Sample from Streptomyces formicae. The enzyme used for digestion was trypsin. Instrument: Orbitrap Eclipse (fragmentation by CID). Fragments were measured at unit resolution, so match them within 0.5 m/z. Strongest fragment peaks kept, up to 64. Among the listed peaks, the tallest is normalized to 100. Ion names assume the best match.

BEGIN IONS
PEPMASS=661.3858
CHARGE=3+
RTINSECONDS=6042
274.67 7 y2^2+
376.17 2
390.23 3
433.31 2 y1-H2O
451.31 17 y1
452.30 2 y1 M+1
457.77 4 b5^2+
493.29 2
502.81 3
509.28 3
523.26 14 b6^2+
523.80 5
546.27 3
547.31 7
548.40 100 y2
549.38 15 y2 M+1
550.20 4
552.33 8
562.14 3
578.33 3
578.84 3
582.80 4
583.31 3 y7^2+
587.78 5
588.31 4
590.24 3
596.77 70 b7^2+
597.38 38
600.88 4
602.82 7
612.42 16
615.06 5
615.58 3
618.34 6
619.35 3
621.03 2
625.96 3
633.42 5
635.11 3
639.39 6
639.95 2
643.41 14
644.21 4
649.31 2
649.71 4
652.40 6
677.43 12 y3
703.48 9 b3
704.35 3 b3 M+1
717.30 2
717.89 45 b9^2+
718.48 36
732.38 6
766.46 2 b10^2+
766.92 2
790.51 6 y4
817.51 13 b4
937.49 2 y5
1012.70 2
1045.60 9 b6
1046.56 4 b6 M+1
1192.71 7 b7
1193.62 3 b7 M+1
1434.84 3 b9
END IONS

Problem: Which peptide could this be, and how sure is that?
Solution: (+304.21)-WLVNPMFIEPK(+304.21) 0.99

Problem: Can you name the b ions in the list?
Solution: b3, b4, b5, b6, b7, b9 and b10.

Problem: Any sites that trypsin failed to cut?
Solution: None were missed.